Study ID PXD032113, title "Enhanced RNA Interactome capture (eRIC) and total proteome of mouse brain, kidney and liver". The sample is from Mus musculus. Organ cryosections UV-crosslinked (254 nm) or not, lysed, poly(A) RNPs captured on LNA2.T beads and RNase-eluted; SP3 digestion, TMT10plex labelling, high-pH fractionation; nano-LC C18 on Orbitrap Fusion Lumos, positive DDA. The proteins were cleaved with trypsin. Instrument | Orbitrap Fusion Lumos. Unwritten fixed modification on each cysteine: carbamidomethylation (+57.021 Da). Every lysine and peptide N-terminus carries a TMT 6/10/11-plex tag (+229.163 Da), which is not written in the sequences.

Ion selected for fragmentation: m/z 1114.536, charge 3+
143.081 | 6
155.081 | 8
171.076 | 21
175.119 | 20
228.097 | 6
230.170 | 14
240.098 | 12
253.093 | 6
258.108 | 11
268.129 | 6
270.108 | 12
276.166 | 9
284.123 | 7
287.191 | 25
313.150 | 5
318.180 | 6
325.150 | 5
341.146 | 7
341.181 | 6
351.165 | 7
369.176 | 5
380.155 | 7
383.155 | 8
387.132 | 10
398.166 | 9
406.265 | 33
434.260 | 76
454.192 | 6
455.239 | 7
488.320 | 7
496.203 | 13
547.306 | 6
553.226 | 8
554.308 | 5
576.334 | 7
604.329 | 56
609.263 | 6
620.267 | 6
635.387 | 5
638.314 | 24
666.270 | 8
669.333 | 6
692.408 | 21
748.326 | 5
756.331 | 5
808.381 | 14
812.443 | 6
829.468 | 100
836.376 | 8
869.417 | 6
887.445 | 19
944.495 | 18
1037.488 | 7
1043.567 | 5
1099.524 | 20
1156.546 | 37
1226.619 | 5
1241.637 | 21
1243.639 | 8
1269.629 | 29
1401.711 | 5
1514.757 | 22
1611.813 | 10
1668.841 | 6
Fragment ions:
175.12	y(1) +R
276.17	y(2) +T
488.32	y(4) +LV
635.39	y(5) +F
692.41	y(6) +G
829.47	y(7) +H
944.50	y(8) +D
1043.57	y(9) +V
1243.64	y(11) +P(+15.99)S
1401.71	y(13) +GT
1514.76	y(14) +P(+15.99)
1611.81	y(15) +P
1668.84	y(16) +G
287.19	b(1) +G
434.26	b(2) +F
547.31	b(3) +P(+15.99)
604.33	b(4) +G
887.45	b(7) +P(+15.99)P(+15.99)G
1099.52	b(9) +PD
1156.55	b(10) +G
1269.63	b(11) +L
812.44	y(7)-NH3
1226.62	y(11)-NH3
406.27	a(2)
576.33	a(4)
1241.64	a(11)
143.08	int. P(+15.99)G-CO
155.08	int. GP
171.08	int. P(+15.99)G
240.10	int. P(+15.99)GS-H2O
253.09	int. DH
258.11	int. P(+15.99)GS
268.13	int. P(+15.99)GP
270.11	int. GPD
284.12	int. P(+15.99)GP(+15.99)
318.18	int. GFL
325.15	int. GPP(+15.99)G
341.15	int. GP(+15.99)P(+15.99)G
341.18	int. GLP(+15.99)G
369.18	int. PP(+15.99)GT
383.16	int. P(+15.99)GPD
454.19	int. P(+15.99)GP(+15.99)P(+15.99)G
455.24	int. HGFL
496.20	int. P(+15.99)P(+15.99)GPD
553.23	int. P(+15.99)P(+15.99)GPDG
609.26	int. P(+15.99)SVDHG
230.17	intact tag
Best hit: GFP(+15.99)GP(+15.99)P(+15.99)GPDGLP(+15.99)GSM(+15.99)GPP(+15.99)GTP(+15.99)SVDHGFLVTR
P(correct): 70%
Observed mass: 3340.586 Da